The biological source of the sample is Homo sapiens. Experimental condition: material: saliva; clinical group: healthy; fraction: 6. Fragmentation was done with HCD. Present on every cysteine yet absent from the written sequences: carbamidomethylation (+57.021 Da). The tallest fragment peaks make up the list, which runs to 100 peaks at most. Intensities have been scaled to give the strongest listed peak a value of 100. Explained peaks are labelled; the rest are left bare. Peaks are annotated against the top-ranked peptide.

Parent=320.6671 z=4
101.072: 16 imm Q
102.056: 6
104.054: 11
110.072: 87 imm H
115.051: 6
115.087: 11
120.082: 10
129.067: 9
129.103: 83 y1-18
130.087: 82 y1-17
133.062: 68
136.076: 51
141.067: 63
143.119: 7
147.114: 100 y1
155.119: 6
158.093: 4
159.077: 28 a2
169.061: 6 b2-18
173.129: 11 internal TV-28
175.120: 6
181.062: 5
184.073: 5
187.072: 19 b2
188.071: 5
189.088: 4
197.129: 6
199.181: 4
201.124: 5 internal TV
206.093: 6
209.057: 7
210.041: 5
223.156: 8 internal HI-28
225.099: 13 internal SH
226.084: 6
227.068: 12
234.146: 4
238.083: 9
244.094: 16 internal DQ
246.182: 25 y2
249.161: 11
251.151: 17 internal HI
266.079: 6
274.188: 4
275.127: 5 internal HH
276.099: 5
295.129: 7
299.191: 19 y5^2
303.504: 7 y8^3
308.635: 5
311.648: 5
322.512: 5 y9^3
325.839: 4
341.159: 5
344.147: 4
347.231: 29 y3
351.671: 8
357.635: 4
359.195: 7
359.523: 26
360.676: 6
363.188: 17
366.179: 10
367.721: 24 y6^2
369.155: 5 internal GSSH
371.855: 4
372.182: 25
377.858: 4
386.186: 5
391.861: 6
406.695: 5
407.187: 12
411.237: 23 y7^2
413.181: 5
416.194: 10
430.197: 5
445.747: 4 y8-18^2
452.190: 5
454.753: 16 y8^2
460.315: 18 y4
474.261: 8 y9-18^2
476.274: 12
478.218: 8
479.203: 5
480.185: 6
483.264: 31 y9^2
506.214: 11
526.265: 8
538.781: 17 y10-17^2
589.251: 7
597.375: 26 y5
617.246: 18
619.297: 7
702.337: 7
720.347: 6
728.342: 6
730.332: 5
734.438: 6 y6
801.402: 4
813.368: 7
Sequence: ADQGSSHHITVK (99%)
Mods: none; Elemental formula: C53H86N18O19; Intensity explained: 53%; Backbone bonds with an ion: 10 of 11; Species: Homo sapiens; Measured neutral mass: 1278.639 Da; Residues the ladder does not order: A1-D2